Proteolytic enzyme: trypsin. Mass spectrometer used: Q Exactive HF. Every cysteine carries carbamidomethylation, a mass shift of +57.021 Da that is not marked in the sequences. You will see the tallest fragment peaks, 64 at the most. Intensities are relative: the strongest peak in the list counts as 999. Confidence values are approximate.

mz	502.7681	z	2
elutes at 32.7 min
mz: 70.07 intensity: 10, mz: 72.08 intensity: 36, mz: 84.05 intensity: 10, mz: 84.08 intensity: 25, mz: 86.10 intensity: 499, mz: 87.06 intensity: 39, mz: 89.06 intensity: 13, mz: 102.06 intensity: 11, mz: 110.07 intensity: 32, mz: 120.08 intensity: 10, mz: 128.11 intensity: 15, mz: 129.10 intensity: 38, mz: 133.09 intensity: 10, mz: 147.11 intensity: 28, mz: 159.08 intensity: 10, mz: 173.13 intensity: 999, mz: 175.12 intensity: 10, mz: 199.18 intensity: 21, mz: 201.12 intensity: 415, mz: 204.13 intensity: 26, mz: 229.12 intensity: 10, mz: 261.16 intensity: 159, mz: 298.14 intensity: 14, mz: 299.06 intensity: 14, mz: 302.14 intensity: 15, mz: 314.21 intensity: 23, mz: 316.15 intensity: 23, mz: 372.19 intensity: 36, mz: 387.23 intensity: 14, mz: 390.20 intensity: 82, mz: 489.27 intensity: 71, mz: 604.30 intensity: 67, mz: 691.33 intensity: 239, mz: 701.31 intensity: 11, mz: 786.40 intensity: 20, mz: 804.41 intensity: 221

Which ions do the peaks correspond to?
72.08 Imm-V | 84.05 Imm-E-H2O | 84.08 Imm-K-NH3 | 86.10 Imm-L/I | 102.06 Imm-E | 129.10 y1-H2O | 147.11 y1 | 173.13 a2 | 201.12 b2 | 204.13 y2 | 229.12 internal VE | 261.16 y3 | 298.14 internal LSN[Deamidated]-H2O | 302.14 internal SN[Deamidated]V | 314.21 b3 | 316.15 internal LSN[Deamidated] | 372.19 y4-H2O | 390.20 y4 | 489.27 y5 | 604.30 y6 | 691.33 y7 | 786.40 y8-H2O | 804.41 y8

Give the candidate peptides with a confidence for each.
{"SLLSN[Deamidated]VEGGK": 0.99}